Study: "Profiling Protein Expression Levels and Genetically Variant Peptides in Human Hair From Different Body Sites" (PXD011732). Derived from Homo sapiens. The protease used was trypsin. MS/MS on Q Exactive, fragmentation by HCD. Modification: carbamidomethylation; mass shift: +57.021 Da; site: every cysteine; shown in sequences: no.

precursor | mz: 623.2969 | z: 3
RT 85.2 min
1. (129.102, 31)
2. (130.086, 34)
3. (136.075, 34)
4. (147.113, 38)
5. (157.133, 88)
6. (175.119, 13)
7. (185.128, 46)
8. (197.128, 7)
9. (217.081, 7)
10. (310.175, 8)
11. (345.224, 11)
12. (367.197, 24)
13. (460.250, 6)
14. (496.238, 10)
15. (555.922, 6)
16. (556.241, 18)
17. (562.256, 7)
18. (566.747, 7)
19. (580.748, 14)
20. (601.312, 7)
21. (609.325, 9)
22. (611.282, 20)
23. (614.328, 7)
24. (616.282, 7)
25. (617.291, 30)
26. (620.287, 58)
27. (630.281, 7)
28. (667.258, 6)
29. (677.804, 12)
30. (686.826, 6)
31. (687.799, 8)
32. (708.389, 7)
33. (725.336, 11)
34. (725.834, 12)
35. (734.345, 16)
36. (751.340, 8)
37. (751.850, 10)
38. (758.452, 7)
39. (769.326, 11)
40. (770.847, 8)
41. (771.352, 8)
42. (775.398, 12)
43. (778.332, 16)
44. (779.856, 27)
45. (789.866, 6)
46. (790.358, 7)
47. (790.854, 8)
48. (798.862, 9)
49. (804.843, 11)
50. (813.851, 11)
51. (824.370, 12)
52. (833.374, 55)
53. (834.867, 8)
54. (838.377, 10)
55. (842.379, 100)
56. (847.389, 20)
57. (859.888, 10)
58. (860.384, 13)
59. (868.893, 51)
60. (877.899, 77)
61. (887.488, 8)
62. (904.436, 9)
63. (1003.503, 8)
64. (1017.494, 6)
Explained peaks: {"y1-H2O": 129.102, "y1-NH3": 130.086, "Imm-Y": 136.075, "y1": 147.113, "a2": 157.133, "b2": 185.128, "int. SE": 217.081, "y2": 310.175, "y3": 367.197, "y4": 496.238, "b10++": 580.748, "y10++": 601.312, "y5": 609.325, "precursor-H2O+++": 617.291, "b11++": 630.281, "b6": 667.258, "y11++": 677.804, "b12++": 686.826, "y6": 708.389, "y12-H2O++": 725.336, "y12-NH3++": 725.834, "y12++": 734.345, "b13++": 751.340, "b14-H2O++": 770.847, "b14-H2O++ isotope": 771.352, "b14++": 779.856, "y13-H2O++": 789.866, "y13-NH3++": 790.358, "y13-NH3++ isotope": 790.854, "y13++": 798.862, "y14-H2O++": 833.374, "y14++": 842.379, "y15-H2O++": 868.893, "y15++": 877.899}
Putative IDs: {"LASELDHVQEVLEGYK with a calcium ion in place of two protons (+37.947 Da); the site is not settled": "probable, 90%"}
Observed mass: 1866.869 Da